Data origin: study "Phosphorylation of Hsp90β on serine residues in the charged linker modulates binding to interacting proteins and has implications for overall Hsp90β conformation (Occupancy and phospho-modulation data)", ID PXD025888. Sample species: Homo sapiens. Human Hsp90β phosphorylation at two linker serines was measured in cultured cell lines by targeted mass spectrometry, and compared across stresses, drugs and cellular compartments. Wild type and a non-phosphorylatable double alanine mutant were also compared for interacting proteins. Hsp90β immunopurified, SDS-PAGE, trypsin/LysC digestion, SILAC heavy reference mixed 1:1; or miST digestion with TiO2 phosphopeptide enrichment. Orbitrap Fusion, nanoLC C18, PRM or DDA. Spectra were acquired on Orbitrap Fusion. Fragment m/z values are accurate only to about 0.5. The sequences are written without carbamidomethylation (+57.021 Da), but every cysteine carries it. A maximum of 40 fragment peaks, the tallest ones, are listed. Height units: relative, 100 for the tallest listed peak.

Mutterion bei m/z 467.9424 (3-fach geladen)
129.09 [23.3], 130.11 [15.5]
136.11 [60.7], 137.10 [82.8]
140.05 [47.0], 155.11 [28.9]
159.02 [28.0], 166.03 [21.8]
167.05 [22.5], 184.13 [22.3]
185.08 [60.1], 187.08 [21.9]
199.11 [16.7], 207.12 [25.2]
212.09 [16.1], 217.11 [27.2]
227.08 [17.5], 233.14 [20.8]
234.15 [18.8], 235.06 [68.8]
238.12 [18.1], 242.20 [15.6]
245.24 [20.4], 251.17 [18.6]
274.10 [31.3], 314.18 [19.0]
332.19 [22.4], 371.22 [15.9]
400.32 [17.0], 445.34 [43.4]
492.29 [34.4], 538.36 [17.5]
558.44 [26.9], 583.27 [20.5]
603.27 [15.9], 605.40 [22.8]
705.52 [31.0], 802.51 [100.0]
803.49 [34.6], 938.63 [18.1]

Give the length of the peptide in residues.
It contains 11 residues.

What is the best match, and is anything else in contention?
QTPHK[+8.0142]PFLLFR[+10.0083] (0.99)

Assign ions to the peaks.
- 185.08: y1
- 332.19: y2
- 445.34: y3
- 558.44: y4
- 705.52: y5
- 802.51: y6
- 938.63: y7
- 538.36: y8^2+
- 212.09: b2-H2O
- 803.49: y6 13C

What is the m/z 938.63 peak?
The peak at m/z 938.63 belongs to y7, i.e. the last 7 residues (KPFLLFR), charge 1+.